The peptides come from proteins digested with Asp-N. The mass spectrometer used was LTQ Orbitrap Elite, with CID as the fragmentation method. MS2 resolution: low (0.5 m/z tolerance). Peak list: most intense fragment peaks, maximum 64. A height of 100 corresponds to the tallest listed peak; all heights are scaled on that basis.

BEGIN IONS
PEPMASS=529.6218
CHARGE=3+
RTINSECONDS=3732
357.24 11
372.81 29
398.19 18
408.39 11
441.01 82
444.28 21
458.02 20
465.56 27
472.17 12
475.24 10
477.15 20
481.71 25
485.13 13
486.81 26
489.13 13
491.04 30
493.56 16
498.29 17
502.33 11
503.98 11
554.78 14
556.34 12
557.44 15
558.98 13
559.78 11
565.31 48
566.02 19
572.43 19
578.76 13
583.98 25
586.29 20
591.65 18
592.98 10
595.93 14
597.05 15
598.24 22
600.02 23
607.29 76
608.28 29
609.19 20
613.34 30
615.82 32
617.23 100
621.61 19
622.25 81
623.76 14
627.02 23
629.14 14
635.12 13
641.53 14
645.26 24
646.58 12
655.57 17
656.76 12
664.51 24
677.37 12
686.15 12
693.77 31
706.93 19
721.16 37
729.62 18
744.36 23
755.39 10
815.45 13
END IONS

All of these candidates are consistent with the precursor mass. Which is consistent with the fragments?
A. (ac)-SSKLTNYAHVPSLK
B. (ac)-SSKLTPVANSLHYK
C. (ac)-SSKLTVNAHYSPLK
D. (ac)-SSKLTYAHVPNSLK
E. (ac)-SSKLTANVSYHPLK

C fits best.

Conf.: 0.99
Fragment annotation: y3 (357.24) | y4 (444.28) | y5 (607.29) | y6 (744.36) | y7 (815.45) | y7(2+) (408.39) | y10(2+) (565.31) | y11(2+) (622.25) | y12(2+) (686.15) | y13(2+) (729.62) | b10(2+) (572.43) | b11(2+) (615.82) | b12(2+) (664.51) | b13(2+) (721.16) | y5 13C (608.28)